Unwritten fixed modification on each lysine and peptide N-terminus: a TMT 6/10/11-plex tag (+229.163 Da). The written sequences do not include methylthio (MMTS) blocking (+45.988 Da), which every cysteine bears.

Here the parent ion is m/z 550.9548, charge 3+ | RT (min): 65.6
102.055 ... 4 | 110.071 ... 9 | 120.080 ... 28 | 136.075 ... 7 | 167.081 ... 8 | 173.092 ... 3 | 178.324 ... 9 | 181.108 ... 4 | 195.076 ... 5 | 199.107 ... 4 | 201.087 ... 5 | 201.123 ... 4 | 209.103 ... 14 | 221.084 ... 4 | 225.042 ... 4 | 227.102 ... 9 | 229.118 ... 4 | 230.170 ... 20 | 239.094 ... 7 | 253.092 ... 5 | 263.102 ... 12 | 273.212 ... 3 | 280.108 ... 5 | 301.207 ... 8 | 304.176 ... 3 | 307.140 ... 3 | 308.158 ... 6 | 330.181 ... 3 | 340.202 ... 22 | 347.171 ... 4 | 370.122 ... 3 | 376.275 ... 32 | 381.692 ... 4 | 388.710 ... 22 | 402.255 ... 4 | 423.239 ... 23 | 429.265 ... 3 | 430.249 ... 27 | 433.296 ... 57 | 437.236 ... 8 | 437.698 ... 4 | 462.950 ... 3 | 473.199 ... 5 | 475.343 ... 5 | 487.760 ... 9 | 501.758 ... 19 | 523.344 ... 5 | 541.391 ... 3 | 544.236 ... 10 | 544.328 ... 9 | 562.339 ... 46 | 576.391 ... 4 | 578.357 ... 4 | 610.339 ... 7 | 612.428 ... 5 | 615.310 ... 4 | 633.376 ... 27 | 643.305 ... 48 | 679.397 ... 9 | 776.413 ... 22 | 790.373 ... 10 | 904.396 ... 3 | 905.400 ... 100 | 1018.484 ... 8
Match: Y(ph)AVFDLAEGK
Probability: 99%
Could also be: none found
Molecular formula: C68[13C]8H118N13[15N]2O23P
Theoretical neutral mass: 1649.8472 Da
Mass error: -2.8 ppm
Explained intensity: 57%
From protein: Myomesin 2 (Myom2, Q14BI5)
Residues: 570-579
Organism: Mus musculus
Residues the ladder does not order: none
Peak annotations:
- imm(E), 102.055
- imm(F), 120.080
- imm(Y), 136.075
- AE-CO internal, 173.092
- AE internal, 201.087
- DL-CO internal, 201.123
- DL internal, 229.118
- intact tag, 230.170
- FD internal, 263.102
- y1, 376.275
- y2, 433.296
- b1, 473.199
- b2, 544.236
- y3-H2O, 544.328
- y3, 562.339
- a3, 615.310
- y4, 633.376
- b3, 643.305
- b4, 790.373
- b5, 905.400
- b6, 1018.484

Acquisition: Sample from Mus musculus. The sample: strain: C57BL/6J; material: quadriceps muscle; extract: TiO2 phosphopeptide enrichment (acetyl-lysine flow-through); sex: female; mixed groups: young, aged, aged + Corylin, pooled reference. The enzyme used for digestion was trypsin. What were the spectra measured on? Orbitrap Fusion Lumos.